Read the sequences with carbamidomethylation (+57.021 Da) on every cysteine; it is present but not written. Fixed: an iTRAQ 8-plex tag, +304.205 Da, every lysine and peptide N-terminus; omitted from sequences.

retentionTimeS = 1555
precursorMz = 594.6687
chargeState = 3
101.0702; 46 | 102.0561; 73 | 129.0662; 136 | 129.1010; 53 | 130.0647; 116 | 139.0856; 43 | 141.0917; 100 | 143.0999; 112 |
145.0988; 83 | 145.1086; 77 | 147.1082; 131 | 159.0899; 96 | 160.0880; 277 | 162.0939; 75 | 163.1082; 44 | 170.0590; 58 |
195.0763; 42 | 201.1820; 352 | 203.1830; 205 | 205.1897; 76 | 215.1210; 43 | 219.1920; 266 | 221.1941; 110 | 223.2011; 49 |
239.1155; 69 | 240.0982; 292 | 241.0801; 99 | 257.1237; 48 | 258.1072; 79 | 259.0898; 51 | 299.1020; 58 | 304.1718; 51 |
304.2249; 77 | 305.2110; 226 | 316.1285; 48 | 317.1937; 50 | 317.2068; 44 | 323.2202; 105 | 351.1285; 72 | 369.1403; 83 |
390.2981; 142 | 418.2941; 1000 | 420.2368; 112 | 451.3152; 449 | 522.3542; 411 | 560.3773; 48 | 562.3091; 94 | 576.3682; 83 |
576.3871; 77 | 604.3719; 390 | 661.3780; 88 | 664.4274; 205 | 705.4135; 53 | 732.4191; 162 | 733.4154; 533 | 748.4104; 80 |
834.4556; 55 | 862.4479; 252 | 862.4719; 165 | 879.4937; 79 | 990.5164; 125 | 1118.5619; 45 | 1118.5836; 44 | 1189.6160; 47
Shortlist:
* LWEEQQAAAK (confidence 0.99)
PTMs: only the fixed ones
Cleavages seen: 9 of 9
From protein: Glucosidase 2 subunit beta (Prkcsh, O08795)
Residues: 197-206
Organism: Mus musculus
Neutral mass: 1780.984 Da
Interpreted peaks: 101.0702: Q immonium | 102.0561: E immonium | 159.0899: W immonium | 240.0982: internal EQ-H2O | 241.0801: internal EE-H2O | 257.1237: internal QQ | 258.1072: internal EQ | 259.0898: internal EE | 305.2110: intact tag | 316.1285: internal WE | 390.2981: a(1) | 418.2941: b(1) | 451.3152: y(1) | 522.3542: y(2) | 576.3682: y(3)-NH3 | 576.3871: a(2) | 604.3719: b(2) | 664.4274: y(4) | 705.4135: a(3) | 733.4154: b(3) | 862.4719: b(4) | 990.5164: b(5) | 1118.5836: b(6) | 1189.6160: b(7)

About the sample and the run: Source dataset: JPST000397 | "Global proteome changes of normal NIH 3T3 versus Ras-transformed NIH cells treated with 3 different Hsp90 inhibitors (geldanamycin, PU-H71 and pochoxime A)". The sample material stems from Mus musculus. Sample details: material: cultured fibroblast cells; time: 24 h treatment; medium: DMEM with 10% fetal bovine serum; mixed in run: normal NIH-3T3 and Ras-transformed NIH-3T3 cells treated with vehicle (DMSO), geldanamycin, PU-H71 or pochoxime A. Enzymatic digestion was performed using trypsin. The data come from TripleTOF 5600.